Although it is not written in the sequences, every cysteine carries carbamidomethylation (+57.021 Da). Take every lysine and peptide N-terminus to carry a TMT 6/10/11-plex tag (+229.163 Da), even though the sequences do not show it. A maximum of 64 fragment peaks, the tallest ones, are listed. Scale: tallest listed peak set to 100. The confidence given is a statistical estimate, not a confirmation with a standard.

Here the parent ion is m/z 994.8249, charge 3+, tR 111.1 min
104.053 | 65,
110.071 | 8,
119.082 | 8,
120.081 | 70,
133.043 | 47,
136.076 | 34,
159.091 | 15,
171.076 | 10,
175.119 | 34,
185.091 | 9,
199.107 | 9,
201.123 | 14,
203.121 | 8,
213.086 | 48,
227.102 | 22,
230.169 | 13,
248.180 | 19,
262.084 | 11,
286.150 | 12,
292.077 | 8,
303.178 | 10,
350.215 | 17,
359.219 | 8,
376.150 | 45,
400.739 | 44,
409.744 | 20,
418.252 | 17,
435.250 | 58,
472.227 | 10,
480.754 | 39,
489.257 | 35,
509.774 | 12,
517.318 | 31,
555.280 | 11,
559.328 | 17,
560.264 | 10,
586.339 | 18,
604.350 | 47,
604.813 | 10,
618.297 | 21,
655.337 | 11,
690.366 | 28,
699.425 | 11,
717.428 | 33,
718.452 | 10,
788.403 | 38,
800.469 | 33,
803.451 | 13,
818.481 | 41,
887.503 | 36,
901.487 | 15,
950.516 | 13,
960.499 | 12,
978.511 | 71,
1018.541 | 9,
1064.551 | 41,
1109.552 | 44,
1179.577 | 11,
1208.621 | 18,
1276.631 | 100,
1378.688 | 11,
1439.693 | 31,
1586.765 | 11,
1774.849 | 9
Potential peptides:
#1 STVSLTCMVTSFYPDYIAVEWQR (confidence 0.99)
Modified residues: only the fixed ones
Formula: C132[13C]4H205N30[15N]O40S2
Mass error: +0.8 ppm
Explained intensity: 72%
Bonds covered: 19 of 22
From protein: Ig-like domain-containing protein (A0A3Q1M3L6)
Residues: 267-289
Taxon: Bos taurus
Observed mass: 2981.453 Da
Assignments:
- 104.053: Imm-M
- 120.081: Imm-F
- 133.043: Imm-C(cam)
- 136.076: Imm-Y
- 159.091: Imm-W
- 175.119: y1
- 185.091: internal-PD-CO
- 201.123: internal-TV
- 213.086: internal-PD
- 230.169: cleaved tag
- 262.084: internal-TC
- 286.150: y2-NH3
- 292.077: internal-CM
- 303.178: y2
- 376.150: internal-YPD
- 418.252: b2
- 472.227: y3-NH3
- 489.257: y3
- 517.318: b3
- 586.339: b4-H2O
- 604.350: b4
- 618.297: y4
- 699.425: b5-H2O
- 717.428: b5
- 788.403: y6
- 800.469: b6-H2O
- 818.481: b6
- 901.487: y7
- 950.516: a7
- 960.499: b7-H2O
- 978.511: b7
- 1064.551: y8
- 1109.552: b8
- 1179.577: y9
- 1208.621: b9
- 1276.631: y10
- 1378.688: b11-H2O
- 1439.693: y11
- 1586.765: y12
- 1774.849: y14

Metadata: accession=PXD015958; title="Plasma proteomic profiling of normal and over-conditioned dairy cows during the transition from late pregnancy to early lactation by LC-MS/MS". organism=Bos taurus. Sample conditions: strain: Holstein; material: blood plasma. The digest was prepared with trypsin. Acquisition was done on Q Exactive Plus.